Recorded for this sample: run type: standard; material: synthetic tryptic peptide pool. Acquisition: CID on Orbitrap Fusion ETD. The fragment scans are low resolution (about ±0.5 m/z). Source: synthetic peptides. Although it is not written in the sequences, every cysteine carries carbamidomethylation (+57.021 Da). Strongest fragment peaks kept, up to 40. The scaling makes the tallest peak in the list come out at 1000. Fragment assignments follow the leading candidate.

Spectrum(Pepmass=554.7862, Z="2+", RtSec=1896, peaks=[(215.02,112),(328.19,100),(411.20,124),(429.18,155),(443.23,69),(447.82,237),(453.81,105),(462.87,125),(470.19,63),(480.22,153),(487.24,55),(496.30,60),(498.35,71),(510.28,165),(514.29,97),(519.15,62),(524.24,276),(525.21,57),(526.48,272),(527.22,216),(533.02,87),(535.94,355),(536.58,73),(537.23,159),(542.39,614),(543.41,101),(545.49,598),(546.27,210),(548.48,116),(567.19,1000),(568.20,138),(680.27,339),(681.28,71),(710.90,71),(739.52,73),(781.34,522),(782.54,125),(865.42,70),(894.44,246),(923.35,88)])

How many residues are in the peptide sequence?
The peptide is 10 residues long.

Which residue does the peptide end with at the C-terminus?
It is alanine (A).

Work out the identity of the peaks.
  470.19 y4
  567.19 y5 +P
  680.27 y6 +L
  781.34 y7 +T
  894.44 y8 +I
  447.82 y8^2+
  215.02 b2 +VD
  328.19 b3 +I
  429.18 b4 +T
  542.39 b5 +L
  510.28 b9^2+
  496.30 y9-H2O^2+
  411.20 b4-H2O
  524.24 b5-H2O
  514.29 a5
  545.49 prec-H2O^2+
  525.21 b5-H2O 13C
  543.41 b5 13C
  568.20 y5 13C
  681.28 y6 13C

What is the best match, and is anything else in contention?
VDITLPHNEA 99%

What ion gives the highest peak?
The peak at m/z 567.19 is the ion y5, which here means the last 5 residues (PHNEA), charge 1+.

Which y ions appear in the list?
y4, y5, y6, y7 and y8.

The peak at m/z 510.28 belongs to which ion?
The ion observed at m/z 510.28 is b9^2+. It represents the first 9 residues (VDITLPHNE), charge 2+.

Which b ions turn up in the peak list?
b2, b3, b4, b5 and b9.